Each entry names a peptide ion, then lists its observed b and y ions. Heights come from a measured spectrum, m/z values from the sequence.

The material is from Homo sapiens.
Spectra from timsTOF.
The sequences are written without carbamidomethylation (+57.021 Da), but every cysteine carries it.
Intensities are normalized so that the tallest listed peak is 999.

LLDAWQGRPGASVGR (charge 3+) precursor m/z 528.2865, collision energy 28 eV
BEGIN PEAKS
322.180 (318) [y_7++]
342.202 (269) [b_3]
400.230 (403) [y_8++]
413.239 (149) [b_4]
428.741 (386) [y_9++]
470.754 (336) [b_8++]
492.770 (292) [y_10++]
546.299 (187) [y_6]
585.810 (824) [y_11++]
599.319 (444) [b_5]
621.329 (304) [y_12++]
643.352 (263) [y_7]
678.842 (999) [y_13++]
727.377 (82) [b_6]
735.384 (365) [y_14++]
940.500 (207) [b_8]
END PEAKS

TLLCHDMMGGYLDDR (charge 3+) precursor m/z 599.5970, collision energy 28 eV
BEGIN PEAKS
290.146 (633) [y_2]
341.164 (620) [y_5++]
370.673 (999) [b_6++]
405.173 (744) [y_3]
488.254 (478) [b_4]
518.257 (819) [y_4]
558.735 (689) [b_10++]
655.269 (695) [y_11++]
681.320 (521) [y_5]
735.284 (403) [y_12++]
738.342 (242) [y_6]
740.340 (670) [b_6]
791.826 (465) [y_13++]
795.363 (608) [y_7]
848.368 (645) [y_14++]
871.380 (310) [b_7]
926.404 (230) [y_8]
1002.421 (298) [b_8]
1059.442 (416) [b_9]
1116.464 (304) [b_10]
1172.471 (310) [y_10]
END PEAKS

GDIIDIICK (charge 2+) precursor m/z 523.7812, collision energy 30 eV
BEGIN PEAKS
286.140 (763) [b_3]
307.143 (263) [y_2]
420.228 (459) [y_3]
514.251 (621) [b_5]
533.312 (790) [y_4]
627.335 (736) [b_6]
648.339 (459) [y_5]
761.423 (999) [y_6]
END PEAKS

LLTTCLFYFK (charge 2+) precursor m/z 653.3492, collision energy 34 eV
BEGIN PEAKS
328.223 (907) [b_3]
457.245 (734) [y_3]
589.301 (948) [b_5]
604.313 (500) [y_4]
717.397 (795) [y_5]
877.428 (438) [y_6]
978.475 (938) [y_7]
1079.523 (999) [y_8]
1192.607 (469) [y_9]
END PEAKS

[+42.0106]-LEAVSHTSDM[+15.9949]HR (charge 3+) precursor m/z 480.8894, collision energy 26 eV
BEGIN PEAKS
285.145 (356) [b_2]
356.182 (383) [b_3]
390.698 (821) [b_7++]
450.193 (620) [y_7++]
459.213 (379) [y_3]
493.709 (547) [y_8++]
543.243 (365) [y_9++]
574.240 (342) [y_4]
578.762 (999) [y_10++]
633.775 (310) [b_11++]
643.283 (794) [y_11++]
661.272 (269) [y_5]
762.320 (146) [y_6]
899.379 (319) [y_7]
986.411 (192) [y_8]
END PEAKS

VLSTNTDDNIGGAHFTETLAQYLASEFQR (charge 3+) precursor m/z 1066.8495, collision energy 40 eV
BEGIN PEAKS
401.239 (509) [b_4]
450.246 (374) [y_3]
515.282 (574) [b_5]
571.285 (767) [y_9++]
666.321 (690) [y_5]
731.357 (187) [b_7]
737.358 (632) [y_6]
850.442 (999) [y_7]
960.427 (226) [b_9]
970.979 (277) [y_16++]
993.974 (361) [b_19++]
1013.505 (503) [y_8]
1029.492 (490) [b_20++]
1063.519 (567) [y_19++]
1073.511 (297) [b_10]
1093.522 (432) [b_21++]
1141.564 (400) [y_9]
1175.053 (496) [b_22++]
1177.082 (367) [y_21++]
1212.601 (361) [y_10]
1231.595 (580) [b_23++]
1267.114 (683) [b_24++]
1292.109 (625) [y_23++]
1342.633 (580) [y_24++]
1375.151 (322) [b_26++]
1450.178 (303) [y_26++]
1493.694 (522) [y_27++]
END PEAKS